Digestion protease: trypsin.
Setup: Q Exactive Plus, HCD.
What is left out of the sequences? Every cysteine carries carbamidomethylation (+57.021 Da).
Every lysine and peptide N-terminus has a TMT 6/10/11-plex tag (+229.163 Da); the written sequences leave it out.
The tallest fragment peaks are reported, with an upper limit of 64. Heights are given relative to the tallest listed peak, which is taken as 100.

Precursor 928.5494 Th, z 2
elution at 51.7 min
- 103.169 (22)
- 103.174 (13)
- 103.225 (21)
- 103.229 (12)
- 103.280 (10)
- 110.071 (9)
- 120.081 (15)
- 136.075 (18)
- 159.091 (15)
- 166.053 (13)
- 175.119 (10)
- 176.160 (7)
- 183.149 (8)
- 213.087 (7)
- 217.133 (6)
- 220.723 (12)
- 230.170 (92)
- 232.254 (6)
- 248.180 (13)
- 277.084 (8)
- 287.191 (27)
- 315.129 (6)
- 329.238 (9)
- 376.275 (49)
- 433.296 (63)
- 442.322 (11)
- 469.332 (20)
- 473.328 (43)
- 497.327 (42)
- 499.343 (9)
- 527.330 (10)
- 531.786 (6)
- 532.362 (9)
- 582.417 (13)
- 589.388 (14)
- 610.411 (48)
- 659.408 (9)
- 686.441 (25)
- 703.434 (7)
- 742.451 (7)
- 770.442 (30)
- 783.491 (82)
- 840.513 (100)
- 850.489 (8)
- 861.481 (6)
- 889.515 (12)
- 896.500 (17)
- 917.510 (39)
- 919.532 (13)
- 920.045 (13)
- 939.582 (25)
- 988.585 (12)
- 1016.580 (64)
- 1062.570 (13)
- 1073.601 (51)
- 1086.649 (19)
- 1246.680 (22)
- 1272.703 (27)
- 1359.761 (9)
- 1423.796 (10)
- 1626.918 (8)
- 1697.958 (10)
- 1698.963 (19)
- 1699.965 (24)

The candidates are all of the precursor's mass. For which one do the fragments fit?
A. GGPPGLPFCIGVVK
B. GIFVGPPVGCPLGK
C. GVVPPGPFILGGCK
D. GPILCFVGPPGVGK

Answer: D

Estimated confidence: 99%
Peak annotations: 120.081 (F immonium) | 230.170 (tag ion) | 287.191 (b1) | 376.275 (y1) | 433.296 (y2) | 469.332 (a3) | 497.327 (b3) | 532.362 (y3) | 582.417 (a4) | 589.388 (y4) | 610.411 (b4) | 686.441 (y5) | 742.451 (a5) | 770.442 (b5) | 783.491 (y6) | 840.513 (y7) | 889.515 (a6) | 917.510 (b6) | 919.532 (precursor-H2O(2+)) | 939.582 (y8) | 988.585 (a7) | 1016.580 (b7) | 1073.601 (b8) | 1086.649 (y9) | 1246.680 (y10) | 1359.761 (y11) | 1423.796 (b12)